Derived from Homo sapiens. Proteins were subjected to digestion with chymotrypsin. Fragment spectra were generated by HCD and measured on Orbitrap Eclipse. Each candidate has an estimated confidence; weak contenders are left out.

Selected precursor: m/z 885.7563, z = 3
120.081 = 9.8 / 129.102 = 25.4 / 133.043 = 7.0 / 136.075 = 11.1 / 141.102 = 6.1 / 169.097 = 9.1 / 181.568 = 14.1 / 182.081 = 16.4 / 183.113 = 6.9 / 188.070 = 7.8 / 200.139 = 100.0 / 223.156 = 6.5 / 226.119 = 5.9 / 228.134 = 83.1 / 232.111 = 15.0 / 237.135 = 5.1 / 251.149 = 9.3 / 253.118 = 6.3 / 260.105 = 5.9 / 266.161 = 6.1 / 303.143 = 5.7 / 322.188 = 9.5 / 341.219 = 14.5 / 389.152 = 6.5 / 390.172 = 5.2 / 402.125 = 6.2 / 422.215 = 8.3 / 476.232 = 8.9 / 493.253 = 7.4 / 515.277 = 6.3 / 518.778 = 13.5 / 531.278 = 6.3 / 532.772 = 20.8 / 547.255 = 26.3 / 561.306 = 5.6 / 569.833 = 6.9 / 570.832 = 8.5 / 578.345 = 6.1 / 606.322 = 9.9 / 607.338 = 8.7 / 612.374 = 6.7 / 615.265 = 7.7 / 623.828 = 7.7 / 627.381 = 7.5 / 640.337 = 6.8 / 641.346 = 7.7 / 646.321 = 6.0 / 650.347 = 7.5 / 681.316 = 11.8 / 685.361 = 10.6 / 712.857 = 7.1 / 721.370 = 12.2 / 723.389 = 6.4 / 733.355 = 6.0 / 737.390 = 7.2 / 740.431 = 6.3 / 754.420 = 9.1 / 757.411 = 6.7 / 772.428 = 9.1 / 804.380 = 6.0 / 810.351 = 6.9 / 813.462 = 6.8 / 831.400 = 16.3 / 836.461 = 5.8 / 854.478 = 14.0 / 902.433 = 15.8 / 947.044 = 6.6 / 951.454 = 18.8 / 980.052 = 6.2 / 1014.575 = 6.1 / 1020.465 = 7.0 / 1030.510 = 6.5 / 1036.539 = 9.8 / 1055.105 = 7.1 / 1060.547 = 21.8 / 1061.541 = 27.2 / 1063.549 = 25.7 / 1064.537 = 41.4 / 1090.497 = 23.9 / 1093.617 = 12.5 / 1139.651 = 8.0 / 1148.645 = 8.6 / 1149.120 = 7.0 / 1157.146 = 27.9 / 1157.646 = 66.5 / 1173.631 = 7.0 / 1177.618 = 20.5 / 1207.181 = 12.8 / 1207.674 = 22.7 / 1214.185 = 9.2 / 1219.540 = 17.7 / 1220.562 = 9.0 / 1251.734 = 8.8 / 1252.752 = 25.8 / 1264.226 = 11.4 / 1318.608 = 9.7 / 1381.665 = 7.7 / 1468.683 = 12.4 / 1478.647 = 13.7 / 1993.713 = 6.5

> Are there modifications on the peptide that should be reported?
Yes. Modification list: carbamidomethylation on C12.

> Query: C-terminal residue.
Y, tyrosine.

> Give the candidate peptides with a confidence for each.
#1 LAHKAEDEGIIC[Carbamidomethyl]VEGMAGGAVHIDY (0.99)

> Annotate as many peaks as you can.
imm. C(cam) (133.04), imm. Y (136.08), y(1) (182.08), internal-GAV (228.13), internal-GMA (260.11), b(3) (322.19), internal-C[Carbamidomethyl]VE (389.15), b(9)^2 (476.23), b(10)^2 (532.77), y(4) (547.26), y(5) (646.32), y(8) (831.40), y(9) (902.43), b(9) (951.45), a(10) (1036.54), b(10) (1064.54), y(11) (1090.50), b(11) (1177.62), y(12) (1219.54), y(13) (1318.61), y(14) (1478.65)

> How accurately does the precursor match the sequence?
m/z (calc) = 885.7562; error = +0.1 ppm.

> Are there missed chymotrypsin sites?
1, after L1.

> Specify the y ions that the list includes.
y1, y4, y5, y8, y9, y11, y12, y13 and y14.